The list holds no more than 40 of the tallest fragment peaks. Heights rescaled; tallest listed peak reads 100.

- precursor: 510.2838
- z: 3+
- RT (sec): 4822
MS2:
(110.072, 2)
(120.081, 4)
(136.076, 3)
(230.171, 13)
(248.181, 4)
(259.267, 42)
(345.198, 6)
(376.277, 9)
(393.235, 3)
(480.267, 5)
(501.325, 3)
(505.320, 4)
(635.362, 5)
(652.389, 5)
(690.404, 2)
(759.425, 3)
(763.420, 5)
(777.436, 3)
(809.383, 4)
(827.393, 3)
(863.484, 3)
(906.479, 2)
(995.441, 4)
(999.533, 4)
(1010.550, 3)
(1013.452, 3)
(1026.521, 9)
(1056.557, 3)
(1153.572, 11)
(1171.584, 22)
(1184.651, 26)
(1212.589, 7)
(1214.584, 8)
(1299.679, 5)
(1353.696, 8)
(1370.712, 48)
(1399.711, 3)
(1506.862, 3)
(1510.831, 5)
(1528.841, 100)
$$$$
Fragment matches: -
Peptide matches: none found

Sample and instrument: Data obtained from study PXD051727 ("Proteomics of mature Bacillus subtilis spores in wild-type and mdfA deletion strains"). The specimen is from Bacillus subtilis PY79. Sample conditions: strain: PY79; material: mature spores; extract: high pH reversed-phase peptide fraction; fraction: 5. Proteins were digested with trypsin. These spectra were measured on Orbitrap Fusion.